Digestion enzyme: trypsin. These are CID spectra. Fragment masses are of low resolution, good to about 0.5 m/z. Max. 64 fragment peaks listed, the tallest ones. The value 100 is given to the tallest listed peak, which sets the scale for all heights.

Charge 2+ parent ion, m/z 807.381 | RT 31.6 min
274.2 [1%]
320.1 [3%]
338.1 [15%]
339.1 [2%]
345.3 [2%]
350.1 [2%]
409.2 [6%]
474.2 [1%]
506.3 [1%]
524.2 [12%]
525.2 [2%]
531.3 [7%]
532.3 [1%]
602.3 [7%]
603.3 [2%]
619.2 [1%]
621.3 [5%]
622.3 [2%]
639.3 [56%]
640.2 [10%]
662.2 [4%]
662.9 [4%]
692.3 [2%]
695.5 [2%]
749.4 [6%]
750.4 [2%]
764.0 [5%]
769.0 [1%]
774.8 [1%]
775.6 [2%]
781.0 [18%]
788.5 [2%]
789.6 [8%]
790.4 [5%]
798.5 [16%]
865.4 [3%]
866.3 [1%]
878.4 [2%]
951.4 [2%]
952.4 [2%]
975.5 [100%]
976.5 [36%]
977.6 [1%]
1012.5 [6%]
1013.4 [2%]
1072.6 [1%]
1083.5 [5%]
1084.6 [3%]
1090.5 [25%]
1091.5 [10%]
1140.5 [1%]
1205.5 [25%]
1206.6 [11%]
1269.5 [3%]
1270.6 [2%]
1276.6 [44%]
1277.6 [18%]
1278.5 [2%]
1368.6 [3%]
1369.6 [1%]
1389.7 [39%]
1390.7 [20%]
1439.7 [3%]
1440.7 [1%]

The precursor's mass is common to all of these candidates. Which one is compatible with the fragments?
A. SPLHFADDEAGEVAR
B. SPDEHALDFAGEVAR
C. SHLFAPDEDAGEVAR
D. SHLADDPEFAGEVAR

Selected: D, SHLADDPEFAGEVAR. b and y ions matched to peaks: 12 for A, 17 for B, 17 for C and 25 for D.

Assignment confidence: 99%
Peak labels: 320.1 = b3-H2O, 338.1 = b3, 345.3 = y3, 409.2 = b4, 506.3 = b5-H2O, 524.2 = b5, 525.2 = b5 isotope, 531.3 = y5, 532.3 = y5 isotope, 602.3 = y6, 603.3 = y6 isotope, 621.3 = b6-H2O, 622.3 = b6-H2O isotope, 639.3 = b6, 640.2 = b6 isotope, 695.5 = y13²⁺, 749.4 = y7, 750.4 = y7 isotope, 764.0 = y14²⁺, 798.5 = parent-H2O²⁺, 865.4 = b8, 866.3 = b8 isotope, 878.4 = y8, 975.5 = y9, 976.5 = y9 isotope, 1012.5 = b9, 1013.4 = b9 isotope, 1083.5 = b10, 1084.6 = b10 isotope, 1090.5 = y10, 1091.5 = y10 isotope, 1140.5 = b11, 1205.5 = y11, 1206.6 = y11 isotope, 1269.5 = b12, 1270.6 = b12 isotope, 1276.6 = y12, 1277.6 = y12 isotope, 1368.6 = b13, 1369.6 = b13 isotope, 1389.7 = y13, 1390.7 = y13 isotope, 1439.7 = b14, 1440.7 = b14 isotope